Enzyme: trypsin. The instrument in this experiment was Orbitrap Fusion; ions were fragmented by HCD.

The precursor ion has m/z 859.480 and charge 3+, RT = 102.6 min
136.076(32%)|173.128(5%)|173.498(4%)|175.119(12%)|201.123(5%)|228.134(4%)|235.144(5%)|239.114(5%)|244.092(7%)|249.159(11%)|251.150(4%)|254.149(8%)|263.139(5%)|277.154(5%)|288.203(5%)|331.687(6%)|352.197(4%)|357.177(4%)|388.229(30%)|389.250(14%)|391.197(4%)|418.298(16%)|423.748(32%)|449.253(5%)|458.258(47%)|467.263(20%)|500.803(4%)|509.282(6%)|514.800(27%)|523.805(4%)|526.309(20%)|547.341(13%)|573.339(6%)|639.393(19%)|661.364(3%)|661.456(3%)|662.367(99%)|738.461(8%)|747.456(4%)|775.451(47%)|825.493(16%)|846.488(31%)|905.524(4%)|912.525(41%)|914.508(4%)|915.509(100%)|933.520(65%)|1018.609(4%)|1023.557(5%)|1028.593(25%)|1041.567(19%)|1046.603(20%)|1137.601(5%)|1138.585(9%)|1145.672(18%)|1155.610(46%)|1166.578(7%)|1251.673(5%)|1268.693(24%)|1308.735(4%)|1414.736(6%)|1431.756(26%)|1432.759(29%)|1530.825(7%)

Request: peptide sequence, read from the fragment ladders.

The uncharged mass of the precursor at m/z 859.480 (3+) is 2575.418 Da.

Starting from water plus a proton (19.018), the y series reads from the C-terminus:
y1 175.119: +156.101 = R
y2 288.203: +113.084 = L/I
y3 389.250: +101.047 = T
y4 526.309: +137.059 = H
y5 639.393: +113.084 = L/I
y6 738.461: +99.068 = V
y7 825.493: +87.032 = S
y8 912.525: +87.032 = S
y9 1041.567: +129.042 = E
y10 1155.610: +114.043 = N
y11 1268.693: +113.083 = L/I
y12 1431.756: +163.063 = Y
y13 1530.825: +99.069 = V
How far from the last y ion to MH+? 1045.60 = residues not identified by this step

b series, N-terminal end first, starting from the mass of a proton (1.007):
b1 418.298: +417.291 = L/I with the terminal +304.21
b2 547.341: +129.043 = E
b3 662.367: +115.026 = D
b4 775.451: +113.084 = L/I
b5 846.488: +71.037 = A
b6 933.520: +87.032 = S
b7 1046.603: +113.083 = L/I
b8 1145.672: +99.069 = V
b9 1308.735: +163.063 = Y

The peptide comes out as [+304.2071]-LEDLASLVYLNESSVLHTLR, calculated mass 2575.418 Da. Note that the steps do not separate L from I.

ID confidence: near certain, 99%
What each peak is: 175.119 y1 +R, 288.203 y2 +L, 389.250 y3 +T, 526.309 y4 +H, 639.393 y5 +L, 738.461 y6 +V, 825.493 y7 +S, 912.525 y8 +S, 1041.567 y9 +E, 1155.610 y10 +N, 1268.693 y11 +L, 1431.756 y12 +Y, 1530.825 y13 +V, 418.298 b1 +[+304.2071]-L, 547.341 b2 +E, 662.367 b3 +D, 775.451 b4 +L, 846.488 b5 +A, 933.520 b6 +S, 1046.603 b7 +L, 1145.672 b8 +V, 1308.735 b9 +Y, 509.282 y4-NH3, 1023.557 y9-H2O, 1137.601 y10-H2O, 1138.585 y10-NH3, 1251.673 y11-NH3, 1414.736 y12-NH3, 915.509 b6-H2O, 1028.593 b7-H2O, 747.456 a4, 905.524 a6, 1018.609 a7, 173.128 int SL-CO, 201.123 int SL, 228.134 int LN, 235.144 int VY-CO, 239.114 int HT, 244.092 int NE, 249.159 int YL-CO, 251.150 int LH, 263.139 int VY, 277.154 int YL, 352.197 int LHT, 357.177 int LNE, 391.197 int YLN, 136.076 Imm-Y, 1432.759 y12 isotope